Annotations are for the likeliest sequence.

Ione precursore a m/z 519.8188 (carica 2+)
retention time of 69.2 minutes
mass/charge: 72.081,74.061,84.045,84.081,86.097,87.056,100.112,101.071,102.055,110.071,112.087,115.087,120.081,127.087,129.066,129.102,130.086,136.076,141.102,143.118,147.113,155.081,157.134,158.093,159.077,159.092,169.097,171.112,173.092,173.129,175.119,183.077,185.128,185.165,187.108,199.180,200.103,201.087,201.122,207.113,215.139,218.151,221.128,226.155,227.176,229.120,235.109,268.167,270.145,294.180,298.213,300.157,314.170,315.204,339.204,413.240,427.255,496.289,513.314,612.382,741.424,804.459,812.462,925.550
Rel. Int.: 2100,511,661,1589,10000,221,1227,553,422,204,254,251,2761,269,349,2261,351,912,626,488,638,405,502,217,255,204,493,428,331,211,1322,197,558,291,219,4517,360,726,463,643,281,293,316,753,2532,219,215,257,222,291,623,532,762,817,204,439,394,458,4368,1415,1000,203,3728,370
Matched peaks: y1 (175.119), y5 (513.314), y6 (612.382), y7 (741.424), y8 (812.462), y9 (925.550), b2 (227.176), b3 (298.213), b4 (427.255), y1-NH3 (158.093), y5-NH3 (496.289), a2 (199.180), internal-PG-CO (127.087), internal-GI-CO (143.118), internal-PG (155.081), internal-LA-CO (157.134), internal-GI (171.112), internal-AE-CO (173.092), internal-AE-H2O (183.077), internal-LA (185.128), internal-AE (201.087), internal-EV-CO (201.122), internal-EV (229.120), internal-PGI (268.167), internal-AEV (300.157), internal-LAE (314.170), internal-PGIA (339.204), internal-LAEV (413.240), imm(V) (72.081), imm(E-H2O) (84.045), imm(L/I) (86.097), imm(E) (102.055), imm(R-NH3) (112.087)
Candidate sequences:
* ILAEVPGIAR [99%]
PTMs: none
Elemental formula: C47H83N13O13
Calculated monoisotopic mass: 1037.6233 Da
Matched intensity: 69%
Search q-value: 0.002
Precursor neutral mass: 1037.623 Da

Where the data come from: The sample: method: Q Exactive HF. Protease for the digest: trypsin. The technique used to fragment the peptides was HCD.